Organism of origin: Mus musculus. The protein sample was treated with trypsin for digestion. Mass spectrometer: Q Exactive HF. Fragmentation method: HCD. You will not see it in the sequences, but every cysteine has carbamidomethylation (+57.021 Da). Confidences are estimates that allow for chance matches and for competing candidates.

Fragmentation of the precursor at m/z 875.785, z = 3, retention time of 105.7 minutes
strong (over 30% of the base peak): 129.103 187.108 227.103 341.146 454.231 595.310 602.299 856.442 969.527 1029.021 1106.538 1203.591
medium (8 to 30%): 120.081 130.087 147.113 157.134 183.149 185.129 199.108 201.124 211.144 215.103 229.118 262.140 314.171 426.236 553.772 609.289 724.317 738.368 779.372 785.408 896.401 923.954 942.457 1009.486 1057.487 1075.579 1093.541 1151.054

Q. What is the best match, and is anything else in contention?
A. IAEVEKDAIPENLPPLTADFAEDK
Match probability: 99%
Lower-ranked matches: -

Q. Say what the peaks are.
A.
y11	1203.59
internal-PEN	341.15
b9	969.53
y11(2+)	602.30
y10	1106.54
internal-PE	227.10
y1-H2O	129.10
b8	856.44
internal-PPLTAD	595.31
internal-IPEN	454.23
y8	896.40
internal-IP-CO	183.15
y2	262.14
b7	785.41
b2	185.13
y5	609.29
y1	147.11
internal-PE-CO	199.11
internal-EV-CO	201.12
b3	314.17
internal-IP	211.14
internal-EV	229.12
immonium F	120.08
y6	724.32
y9	1009.49
a2	157.13
y1-NH3	130.09
y10(2+)	553.77

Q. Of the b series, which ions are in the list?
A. b2, b3, b7, b8 and b9.

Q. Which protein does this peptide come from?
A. Albumin (ALB, P02769, Bos taurus), residues 313 to 336.

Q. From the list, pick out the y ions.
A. y1, y2, y5, y6, y8, y9, y10 and y11.

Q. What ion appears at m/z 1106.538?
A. You are looking at y10 at m/z 1106.538, which corresponds to the last 10 residues (PLTADFAEDK), charge 1+.